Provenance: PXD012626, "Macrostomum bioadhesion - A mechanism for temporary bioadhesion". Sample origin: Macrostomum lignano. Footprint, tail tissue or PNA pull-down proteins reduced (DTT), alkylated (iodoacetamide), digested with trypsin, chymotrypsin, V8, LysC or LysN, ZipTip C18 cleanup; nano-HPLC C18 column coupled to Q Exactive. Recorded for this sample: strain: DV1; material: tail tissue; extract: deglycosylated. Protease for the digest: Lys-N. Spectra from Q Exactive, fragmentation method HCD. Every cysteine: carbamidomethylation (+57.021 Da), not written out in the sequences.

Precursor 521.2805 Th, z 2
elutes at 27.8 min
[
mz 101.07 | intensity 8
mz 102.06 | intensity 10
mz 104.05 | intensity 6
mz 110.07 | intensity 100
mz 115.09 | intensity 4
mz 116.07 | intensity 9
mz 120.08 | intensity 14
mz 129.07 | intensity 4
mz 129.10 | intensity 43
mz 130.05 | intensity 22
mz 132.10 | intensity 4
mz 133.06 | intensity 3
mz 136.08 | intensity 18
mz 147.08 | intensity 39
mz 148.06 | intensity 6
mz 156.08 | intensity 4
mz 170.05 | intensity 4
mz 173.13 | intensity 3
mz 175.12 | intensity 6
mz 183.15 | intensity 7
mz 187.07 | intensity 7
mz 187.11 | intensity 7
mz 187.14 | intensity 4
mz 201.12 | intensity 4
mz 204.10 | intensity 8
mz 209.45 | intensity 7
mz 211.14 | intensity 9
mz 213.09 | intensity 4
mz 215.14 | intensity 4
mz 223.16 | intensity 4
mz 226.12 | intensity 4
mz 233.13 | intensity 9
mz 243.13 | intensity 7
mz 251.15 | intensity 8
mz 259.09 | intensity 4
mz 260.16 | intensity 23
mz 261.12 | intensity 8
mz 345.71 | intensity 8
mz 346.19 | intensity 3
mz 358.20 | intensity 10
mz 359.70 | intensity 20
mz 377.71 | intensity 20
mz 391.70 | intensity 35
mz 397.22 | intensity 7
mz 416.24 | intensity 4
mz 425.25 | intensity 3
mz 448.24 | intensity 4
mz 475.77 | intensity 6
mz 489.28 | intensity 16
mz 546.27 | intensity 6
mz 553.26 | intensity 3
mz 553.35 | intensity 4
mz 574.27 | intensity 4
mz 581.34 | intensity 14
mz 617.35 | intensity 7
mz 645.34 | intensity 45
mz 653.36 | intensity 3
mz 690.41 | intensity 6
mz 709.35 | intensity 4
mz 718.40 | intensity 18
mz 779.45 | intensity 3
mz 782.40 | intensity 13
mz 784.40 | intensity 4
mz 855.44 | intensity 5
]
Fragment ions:
y1	147.08
y2	260.16
y3	397.22
b4	546.27
b5	645.34
b6	782.40
b6^2+	391.70
b7^2+	448.24
y1-H2O	129.07
y1-NH3	130.05
y2-NH3	243.13
b5-CH4SO	581.34
b6-CH4SO	718.40
a5	617.35
precursor-CH4SO^2+	489.28
int(HI-CO)	223.16
int(HI)	251.15
imm. Q	101.07
imm. E	102.06
imm. M	104.05
imm. H	110.07
What it could be: {"M(+15.99)REIVHIQ": 0.50, "M(+15.99)REIVHLQ": 0.50}
Mass alone cannot separate the I and L versions.
Precursor neutral mass: 1040.546 Da